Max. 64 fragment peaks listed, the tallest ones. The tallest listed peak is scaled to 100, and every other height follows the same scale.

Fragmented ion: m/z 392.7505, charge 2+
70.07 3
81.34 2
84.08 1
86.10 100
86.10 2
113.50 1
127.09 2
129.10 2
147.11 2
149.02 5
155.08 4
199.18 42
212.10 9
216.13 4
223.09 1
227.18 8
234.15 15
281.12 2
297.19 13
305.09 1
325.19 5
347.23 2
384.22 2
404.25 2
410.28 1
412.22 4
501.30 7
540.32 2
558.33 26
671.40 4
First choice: LLGPGLSK (near certain)
Modified residues: none
Molecular formula: C36H65N9O10
Theoretical neutral mass: 783.4854 Da
Backbone bonds with an ion: 7 of 7
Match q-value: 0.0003
Protein's organism: Sordaria macrospora
Neutral mass: 783.486 Da
Assignments:
70.07 → P immonium
84.08 → K-NH3 immonium
86.10 → L/I immonium
127.09 → internal GP-CO
129.10 → y1-H2O
147.11 → y1
155.08 → internal GP
199.18 → a2
212.10 → internal GPG
216.13 → y2-H2O
227.18 → b2
234.15 → y2
325.19 → internal LGPG
347.23 → y3
404.25 → y4
501.30 → y5
540.32 → y6-H2O
558.33 → y6
671.40 → y7

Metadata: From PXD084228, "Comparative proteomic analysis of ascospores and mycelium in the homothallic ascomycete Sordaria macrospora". Organism of origin: Sordaria macrospora. Experimental condition: genotype: wild type; medium: SWG medium. Proteins were cut into peptides with trypsin. Peptides were fragmented with HCD and the spectra were recorded on Q Exactive HF.